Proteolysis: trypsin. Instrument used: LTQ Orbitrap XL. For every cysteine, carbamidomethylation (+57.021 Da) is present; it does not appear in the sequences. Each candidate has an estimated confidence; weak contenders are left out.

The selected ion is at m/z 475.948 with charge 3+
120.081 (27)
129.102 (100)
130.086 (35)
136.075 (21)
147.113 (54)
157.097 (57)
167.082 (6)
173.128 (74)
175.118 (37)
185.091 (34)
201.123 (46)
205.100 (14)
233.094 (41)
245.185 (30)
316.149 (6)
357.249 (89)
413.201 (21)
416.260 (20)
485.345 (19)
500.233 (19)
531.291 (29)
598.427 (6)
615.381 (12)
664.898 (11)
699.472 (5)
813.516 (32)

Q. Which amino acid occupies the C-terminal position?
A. K, lysine.

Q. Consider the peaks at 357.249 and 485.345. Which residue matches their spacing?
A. The distance between the peaks is 128.096, which fits the residue mass of lysine (K), 128.095.

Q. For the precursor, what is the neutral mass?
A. That works out to 1424.822 Da: (m/z − 1.00728) × 3.

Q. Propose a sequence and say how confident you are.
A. PSLDSLNTLKPLK
Est. probability: 99%

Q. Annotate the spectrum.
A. 129.102 [y(1)-H2O], 130.086 [y(1)-NH3], 147.113 [y(1)], 157.097 [a(2)], 167.082 [b(2)-H2O], 173.128 [int. SL-CO], 185.091 [b(2)], 201.123 [int. SL], 316.149 [int. SLD], 357.249 [y(3)], 413.201 [b(4)], 485.345 [y(4)], 500.233 [b(5)], 598.427 [y(5)], 699.472 [y(6)], 813.516 [y(7)]

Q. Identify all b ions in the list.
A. b2, b4 and b5.